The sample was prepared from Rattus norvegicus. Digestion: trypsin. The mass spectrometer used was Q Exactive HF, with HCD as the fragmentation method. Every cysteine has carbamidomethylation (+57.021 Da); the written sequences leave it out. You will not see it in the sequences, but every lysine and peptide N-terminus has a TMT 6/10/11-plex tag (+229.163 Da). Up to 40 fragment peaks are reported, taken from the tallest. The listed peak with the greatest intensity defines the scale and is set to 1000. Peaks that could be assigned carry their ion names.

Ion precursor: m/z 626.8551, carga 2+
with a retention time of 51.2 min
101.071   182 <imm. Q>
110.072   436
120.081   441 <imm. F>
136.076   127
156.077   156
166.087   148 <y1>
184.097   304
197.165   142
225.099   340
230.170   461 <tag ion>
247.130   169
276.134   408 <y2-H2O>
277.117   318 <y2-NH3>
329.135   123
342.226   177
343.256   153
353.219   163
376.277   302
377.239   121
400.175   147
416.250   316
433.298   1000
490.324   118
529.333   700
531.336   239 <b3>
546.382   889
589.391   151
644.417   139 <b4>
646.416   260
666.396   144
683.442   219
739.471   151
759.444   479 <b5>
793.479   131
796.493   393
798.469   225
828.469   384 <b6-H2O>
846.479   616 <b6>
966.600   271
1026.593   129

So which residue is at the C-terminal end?
Phenylalanine, symbol F.

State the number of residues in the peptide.
9 residues long.

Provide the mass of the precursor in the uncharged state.
(m/z − 1.00728) × 2 = 1251.696 Da.

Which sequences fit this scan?
TLSIDSIQF
Confidence: 0.99
Competing matches: n/a

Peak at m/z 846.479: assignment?
m/z 846.479 is b6: the first 6 residues (TLSIDS), charge 1+.